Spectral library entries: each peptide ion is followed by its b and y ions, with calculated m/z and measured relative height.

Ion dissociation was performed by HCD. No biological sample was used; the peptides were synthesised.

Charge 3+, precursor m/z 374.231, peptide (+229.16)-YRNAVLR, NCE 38
> 175.1190 = 100 (y1)
> 275.1710 = 10 (b2++)
> 288.2030 = 34 (y2)
> 332.1924 = 21 (b3++)
> 364.7299 = 3 (y6++)
> 367.7110 = 43 (b4++)
> 387.2714 = 25 (y3)
> 417.2452 = 39 (b5++)
> 458.3085 = 28 (y4)
> 473.7872 = 13 (b6++)
> 572.3515 = 39 (y5)

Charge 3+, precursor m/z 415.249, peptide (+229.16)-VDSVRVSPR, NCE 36
> 175.1190 = 100 (y1)
> 272.1717 = 17 (y2)
> 307.6903 = 4 (y5++)
> 329.2386 = 11 (b1)
> 359.2037 = 29 (y3)
> 393.7372 = 27 (b5++)
> 400.7405 = 82 (y7++)
> 443.2714 = 9 (b6++)
> 444.2656 = 61 (b2)
> 458.2722 = 42 (y4)
> 486.7874 = 25 (b7++)
> 531.2976 = 43 (b3)
> 630.3660 = 11 (b4)

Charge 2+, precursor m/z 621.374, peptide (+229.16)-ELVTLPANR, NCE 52
> 175.1190 = 59 (y1)
> 229.1295 = 7 (y4++)
> 289.1619 = 6 (y2)
> 359.2128 = 100 (b1)
> 457.2518 = 20 (y4)
> 472.2969 = 67 (b2)
> 570.3358 = 4 (y5)
> 571.3653 = 36 (b3)
> 671.3835 = 3 (y6)
> 672.4130 = 19 (b4)
> 770.4519 = 2 (y7)
> 785.4970 = 2 (b5)
> 883.5359 = 2 (y8)